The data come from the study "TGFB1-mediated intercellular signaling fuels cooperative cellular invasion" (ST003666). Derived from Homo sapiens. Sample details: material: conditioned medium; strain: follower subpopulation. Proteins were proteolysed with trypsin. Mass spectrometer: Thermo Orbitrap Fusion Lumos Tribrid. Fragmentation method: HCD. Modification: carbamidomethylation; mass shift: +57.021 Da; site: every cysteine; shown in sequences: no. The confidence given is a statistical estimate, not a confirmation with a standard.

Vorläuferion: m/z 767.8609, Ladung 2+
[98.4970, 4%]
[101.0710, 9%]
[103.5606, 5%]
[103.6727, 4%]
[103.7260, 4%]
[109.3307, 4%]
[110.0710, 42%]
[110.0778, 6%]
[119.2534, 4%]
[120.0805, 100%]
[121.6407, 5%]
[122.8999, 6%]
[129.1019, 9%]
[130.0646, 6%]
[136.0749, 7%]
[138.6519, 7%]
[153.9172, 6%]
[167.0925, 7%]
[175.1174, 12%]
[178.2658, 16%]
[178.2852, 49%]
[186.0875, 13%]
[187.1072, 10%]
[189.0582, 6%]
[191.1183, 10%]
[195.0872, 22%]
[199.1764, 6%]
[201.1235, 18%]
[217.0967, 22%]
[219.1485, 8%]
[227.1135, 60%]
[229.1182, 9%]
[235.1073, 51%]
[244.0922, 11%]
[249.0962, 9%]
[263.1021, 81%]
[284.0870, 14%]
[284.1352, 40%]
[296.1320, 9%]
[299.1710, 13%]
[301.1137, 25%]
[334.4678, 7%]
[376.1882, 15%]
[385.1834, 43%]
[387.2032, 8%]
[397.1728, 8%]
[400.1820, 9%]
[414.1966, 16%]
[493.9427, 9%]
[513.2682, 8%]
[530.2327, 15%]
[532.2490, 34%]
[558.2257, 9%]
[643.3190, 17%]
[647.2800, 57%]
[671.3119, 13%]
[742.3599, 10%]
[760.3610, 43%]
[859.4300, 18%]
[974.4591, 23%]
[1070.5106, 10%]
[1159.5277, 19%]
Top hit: FDLGQDVIDFTGHA
Match confidence: 0.99
Modifications: none | Chemical formula: C69H99N17O23 | Monoisotopic mass: 1533.7100 Da | Intensity explained: 69% | Cleavages seen: 10 of 13 | Specificity: one end was not made by the enzyme | Order not fixed by the main ion series: F1-D2, G4-Q5, H13-A14
Peak assignments:
[98.4970, 4%] "unknown"
[101.0710, 9%] "Q immonium"
[103.5606, 5%] "unknown"
[103.6727, 4%] "unknown"
[103.7260, 4%] "unknown"
[109.3307, 4%] "unknown"
[110.0710, 42%] "H immonium"
[110.0778, 6%] "unknown"
[119.2534, 4%] "unknown"
[120.0805, 100%] "F immonium"
[121.6407, 5%] "unknown"
[122.8999, 6%] "unknown"
[129.1019, 9%] "unknown"
[130.0646, 6%] "unknown"
[136.0749, 7%] "unknown"
[138.6519, 7%] "unknown"
[153.9172, 6%] "unknown"
[167.0925, 7%] "int GH-28"
[175.1174, 12%] "unknown"
[178.2658, 16%] "unknown"
[178.2852, 49%] "unknown"
[186.0875, 13%] "int GQ"
[187.1072, 10%] "unknown"
[189.0582, 6%] "unknown"
[191.1183, 10%] "unknown"
[195.0872, 22%] "int GH"
[199.1764, 6%] "unknown"
[201.1235, 18%] "int DL-28"
[217.0967, 22%] "unknown"
[219.1485, 8%] "unknown"
[227.1135, 60%] "y2"
[229.1182, 9%] "int DL"
[235.1073, 51%] "a2"
[244.0922, 11%] "int QD"
[249.0962, 9%] "unknown"
[263.1021, 81%] "b2"
[284.0870, 14%] "unknown"
[284.1352, 40%] "y3"
[296.1320, 9%] "unknown"
[299.1710, 13%] "int LGQ"
[301.1137, 25%] "int GQD"
[334.4678, 7%] "unknown"
[376.1882, 15%] "b3"
[385.1834, 43%] "y4"
[387.2032, 8%] "unknown"
[397.1728, 8%] "unknown"
[400.1820, 9%] "int GQDV"
[414.1966, 16%] "int DLGQ"
[493.9427, 9%] "unknown"
[513.2682, 8%] "unknown"
[530.2327, 15%] "unknown"
[532.2490, 34%] "y5"
[558.2257, 9%] "unknown"
[643.3190, 17%] "unknown"
[647.2800, 57%] "y6"
[671.3119, 13%] "unknown"
[742.3599, 10%] "y7-18"
[760.3610, 43%] "y7"
[859.4300, 18%] "y8"
[974.4591, 23%] "y9"
[1070.5106, 10%] "unknown"
[1159.5277, 19%] "y11"